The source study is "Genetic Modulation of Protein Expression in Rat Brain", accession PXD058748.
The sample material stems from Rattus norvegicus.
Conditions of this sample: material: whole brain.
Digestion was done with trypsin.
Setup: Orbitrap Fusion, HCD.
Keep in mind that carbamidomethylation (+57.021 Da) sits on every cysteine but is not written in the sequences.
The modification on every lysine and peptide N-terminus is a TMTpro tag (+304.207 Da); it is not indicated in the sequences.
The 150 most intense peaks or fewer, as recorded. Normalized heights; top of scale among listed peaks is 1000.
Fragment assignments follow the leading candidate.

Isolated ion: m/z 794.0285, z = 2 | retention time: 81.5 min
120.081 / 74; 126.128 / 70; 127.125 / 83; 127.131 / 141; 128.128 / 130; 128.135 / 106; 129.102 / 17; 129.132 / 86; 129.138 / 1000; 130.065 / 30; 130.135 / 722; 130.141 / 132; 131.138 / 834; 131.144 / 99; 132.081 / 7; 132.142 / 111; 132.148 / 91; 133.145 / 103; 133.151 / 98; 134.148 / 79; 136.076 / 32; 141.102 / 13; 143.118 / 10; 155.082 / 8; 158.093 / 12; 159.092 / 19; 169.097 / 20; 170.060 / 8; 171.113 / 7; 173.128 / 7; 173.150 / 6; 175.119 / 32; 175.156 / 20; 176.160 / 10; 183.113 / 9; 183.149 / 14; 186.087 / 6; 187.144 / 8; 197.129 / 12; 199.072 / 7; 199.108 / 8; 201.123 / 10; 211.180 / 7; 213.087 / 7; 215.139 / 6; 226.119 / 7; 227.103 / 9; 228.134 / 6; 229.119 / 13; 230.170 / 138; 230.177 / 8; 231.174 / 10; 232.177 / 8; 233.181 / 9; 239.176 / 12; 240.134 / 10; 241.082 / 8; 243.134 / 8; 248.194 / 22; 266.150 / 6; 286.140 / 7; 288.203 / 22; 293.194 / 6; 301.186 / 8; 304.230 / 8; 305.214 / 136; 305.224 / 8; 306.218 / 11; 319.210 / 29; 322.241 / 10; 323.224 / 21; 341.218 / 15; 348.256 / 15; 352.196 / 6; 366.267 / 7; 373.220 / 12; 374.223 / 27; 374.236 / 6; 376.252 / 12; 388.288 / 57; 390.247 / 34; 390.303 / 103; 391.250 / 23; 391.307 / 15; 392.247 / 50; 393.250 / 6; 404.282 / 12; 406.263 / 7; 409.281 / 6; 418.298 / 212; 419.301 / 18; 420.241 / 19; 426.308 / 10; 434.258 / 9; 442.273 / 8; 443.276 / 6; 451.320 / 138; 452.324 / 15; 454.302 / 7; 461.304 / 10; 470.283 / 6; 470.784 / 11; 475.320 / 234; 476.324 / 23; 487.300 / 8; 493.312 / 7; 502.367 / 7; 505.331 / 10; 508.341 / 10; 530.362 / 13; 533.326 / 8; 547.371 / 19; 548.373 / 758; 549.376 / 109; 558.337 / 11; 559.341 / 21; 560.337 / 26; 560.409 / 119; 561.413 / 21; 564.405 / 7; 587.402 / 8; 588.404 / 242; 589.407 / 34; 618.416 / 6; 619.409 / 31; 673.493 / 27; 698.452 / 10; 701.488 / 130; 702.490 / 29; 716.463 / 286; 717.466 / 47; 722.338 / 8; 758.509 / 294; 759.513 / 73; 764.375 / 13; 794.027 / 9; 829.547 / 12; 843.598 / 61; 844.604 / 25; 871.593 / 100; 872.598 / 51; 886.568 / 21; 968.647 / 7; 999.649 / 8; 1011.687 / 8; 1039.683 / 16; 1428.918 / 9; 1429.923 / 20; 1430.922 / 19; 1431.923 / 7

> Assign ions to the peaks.
451.32 (y1); 548.37 (y2); 619.41 (y3); 716.46 (y4); 829.55 (y5); 886.57 (y6); 999.65 (y7); 418.30 (b1); 475.32 (b2); 588.40 (b3); 701.49 (b4); 758.51 (b5); 871.59 (b6); 968.65 (b7); 1039.68 (b8); 530.36 (y2-H2O); 698.45 (y4-H2O); 390.30 (a1); 560.41 (a3); 673.49 (a4); 843.60 (a6); 1011.69 (a8); 794.03 (p²⁺); 141.10 (internal PA-CO); 143.12 (internal GL-CO); 169.10 (internal PA); 171.11 (internal GL); 266.15 (internal PAP); 341.22 (internal GLLG); 305.21 (whole tag); 126.13 (reporter); 127.13 (reporter); 127.13 (reporter); 128.13 (reporter); 128.14 (reporter); 129.13 (reporter); 129.14 (reporter); 130.14 (reporter); 130.14 (reporter); 131.14 (reporter); 131.14 (reporter); 132.14 (reporter); 132.15 (reporter); 133.15 (reporter); 133.15 (reporter); 134.15 (reporter); 306.22 (whole tag+i); 391.31 (a1+i); 419.30 (b1+i); 452.32 (y1+i); 476.32 (b2+i); 549.38 (y2+i); 561.41 (a3+i); 589.41 (b3+i); 702.49 (b4+i); 717.47 (y4+i); 759.51 (b5+i); 844.60 (a6+i); 872.60 (b6+i)

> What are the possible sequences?
LGLLGLPAPK
Confidence: 99%

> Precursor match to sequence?
The computed m/z is 794.0281; the error is therefore +0.5 ppm.

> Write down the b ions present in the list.
b1, b2, b3, b4, b5, b6, b7 and b8.

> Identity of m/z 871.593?
m/z 871.593 is labelled b6, which refers to the first 6 residues (LGLLGL), charge 1+.

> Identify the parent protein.
Cell division cycle 5-like protein (Cdc5l, O08837), residues 478 to 487.